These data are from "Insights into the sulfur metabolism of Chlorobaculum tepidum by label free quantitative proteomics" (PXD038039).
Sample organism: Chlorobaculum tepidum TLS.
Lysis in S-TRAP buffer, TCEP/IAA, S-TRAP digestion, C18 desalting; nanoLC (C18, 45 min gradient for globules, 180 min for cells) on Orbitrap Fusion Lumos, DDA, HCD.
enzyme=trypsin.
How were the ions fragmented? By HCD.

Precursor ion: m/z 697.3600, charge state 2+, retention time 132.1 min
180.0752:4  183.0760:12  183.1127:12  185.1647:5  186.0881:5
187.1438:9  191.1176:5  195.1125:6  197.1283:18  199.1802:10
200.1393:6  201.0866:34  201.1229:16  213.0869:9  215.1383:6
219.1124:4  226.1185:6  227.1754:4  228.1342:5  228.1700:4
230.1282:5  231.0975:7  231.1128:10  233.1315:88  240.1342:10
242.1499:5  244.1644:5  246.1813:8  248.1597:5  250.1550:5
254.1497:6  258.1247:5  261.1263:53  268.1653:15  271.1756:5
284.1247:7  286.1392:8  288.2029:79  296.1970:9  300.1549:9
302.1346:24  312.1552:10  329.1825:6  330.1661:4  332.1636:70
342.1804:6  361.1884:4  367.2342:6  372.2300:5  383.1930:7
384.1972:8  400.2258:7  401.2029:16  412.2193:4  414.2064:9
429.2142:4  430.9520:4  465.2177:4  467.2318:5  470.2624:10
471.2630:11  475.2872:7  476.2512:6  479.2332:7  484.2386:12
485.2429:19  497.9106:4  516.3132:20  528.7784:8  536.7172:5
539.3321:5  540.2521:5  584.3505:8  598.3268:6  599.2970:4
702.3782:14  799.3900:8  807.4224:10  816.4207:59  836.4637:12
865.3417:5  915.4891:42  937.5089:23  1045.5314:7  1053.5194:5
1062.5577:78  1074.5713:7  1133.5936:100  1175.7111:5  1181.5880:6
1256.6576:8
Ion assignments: int. NA at 186.0881, int. AF-CO at 191.1176, b2-CH4SO at 197.1283, int. AF at 219.1124, a2 at 233.1315, b2 at 261.1263, b3-CH4SO at 268.1653, y2-NH3 at 271.1756, y2 at 288.2029, int. ADL at 300.1549, b3 at 332.1636, int. FVN at 361.1884, b4 at 479.2332, y4 at 516.3132, y6 at 702.3782, y7-NH3 at 799.3900, y7 at 816.4207, y8 at 915.4891, y9-NH3 at 1045.5314, y9 at 1062.5577, y10 at 1133.5936
Proposed peptide: M[Oxidation]IAFVNADLDIR
Match confidence: secure, 99%
PTMs: oxidation on M1 | Mass error: -1.2 ppm | Explained intensity: 55% | Bonds covered: 7 of 11 | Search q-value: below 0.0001 | Organism: Chlorobaculum tepidum | Measured neutral mass: 1392.705 Da | Order taken from the database: M1-I2, A7-D8, L9-D10, I11-R12